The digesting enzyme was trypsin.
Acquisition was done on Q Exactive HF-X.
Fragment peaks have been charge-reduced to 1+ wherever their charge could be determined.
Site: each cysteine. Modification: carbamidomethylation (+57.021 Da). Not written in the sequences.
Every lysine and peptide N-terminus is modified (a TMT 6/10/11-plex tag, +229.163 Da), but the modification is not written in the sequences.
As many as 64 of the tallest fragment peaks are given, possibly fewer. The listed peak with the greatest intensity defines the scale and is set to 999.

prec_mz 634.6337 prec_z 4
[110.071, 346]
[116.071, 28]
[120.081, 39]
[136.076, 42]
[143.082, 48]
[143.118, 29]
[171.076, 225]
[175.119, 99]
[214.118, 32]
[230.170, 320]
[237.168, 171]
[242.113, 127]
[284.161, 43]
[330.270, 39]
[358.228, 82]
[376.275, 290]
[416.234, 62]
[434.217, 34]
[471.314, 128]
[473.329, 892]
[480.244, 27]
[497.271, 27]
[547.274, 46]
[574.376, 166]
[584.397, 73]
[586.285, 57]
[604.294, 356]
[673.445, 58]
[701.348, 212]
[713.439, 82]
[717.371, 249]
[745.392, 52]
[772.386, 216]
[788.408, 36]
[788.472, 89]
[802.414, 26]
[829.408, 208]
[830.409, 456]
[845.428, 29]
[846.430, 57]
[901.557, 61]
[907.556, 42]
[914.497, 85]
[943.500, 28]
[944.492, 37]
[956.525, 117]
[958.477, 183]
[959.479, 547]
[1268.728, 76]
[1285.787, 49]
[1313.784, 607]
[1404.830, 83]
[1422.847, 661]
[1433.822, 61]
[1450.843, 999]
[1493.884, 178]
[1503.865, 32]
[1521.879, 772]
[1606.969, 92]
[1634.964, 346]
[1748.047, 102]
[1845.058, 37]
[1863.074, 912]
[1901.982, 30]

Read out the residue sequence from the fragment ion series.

Charge 4+ and m/z 634.6337 put the neutral mass of the precursor at 2534.506 Da.

Series: y; read from: C-terminus; start: water plus a proton (19.018):
y1 376.275: +357.257 = K(+229.16)
y2 473.329: +97.054 = P
y3 574.376: +101.047 = T
y4 673.445: +99.069 = V
y5 788.472: +115.027 = D
y6 901.557: +113.085 = L/I
From the final y ion to the full peptide (MH+): 1633.96 = a stretch that the mass alone does not identify

For the b series, read from the N-terminus and start from a proton (1.007):
b1 358.228: +357.221 = Q with the terminal +229.16
b2 471.314: +113.086 = L/I
b3 584.397: +113.083 = L/I
b4 713.439: +129.042 = E
b6 956.525: +243.086 = a gap (could be D + Q, or E + N, or G + W, in either order)
b7 1313.784: +357.259 = K(+229.16)
b8 1450.843: +137.059 = H
b9 1521.879: +71.036 = A
b10 1634.964: +113.085 = L/I
b11 1748.047: +113.083 = L/I
b12 1863.074: +115.027 = D

Sequence with mass gaps: QLLE(243.086 Da)KHALLDVTPK. L stands for leucine or isoleucine, which have the same mass.

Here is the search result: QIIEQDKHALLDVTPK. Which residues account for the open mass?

QD weighs 243.086, for the gap of 243.086.
The whole peptide comes to 2534.504 Da, against 2534.506 measured.

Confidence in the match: 99%
Peak identities:
- immonium H, 110.071
- intact tag, 230.170
- y_2++, 237.168
- b_1, 358.228
- y_1, 376.275
- b_2, 471.314
- y_2, 473.329
- y_3, 574.376
- b_3, 584.397
- y_4, 673.445
- b_4, 713.439
- y_5, 788.472
- y_6, 901.557
- b_6, 956.525
- a_7, 1285.787
- b_7, 1313.784
- a_8, 1422.847
- b_8-NH3, 1433.822
- b_8, 1450.843
- a_9, 1493.884
- b_9-H2O, 1503.865
- b_9, 1521.879
- a_10, 1606.969
- b_10, 1634.964
- b_11, 1748.047
- b_12-H2O, 1845.058
- b_12, 1863.074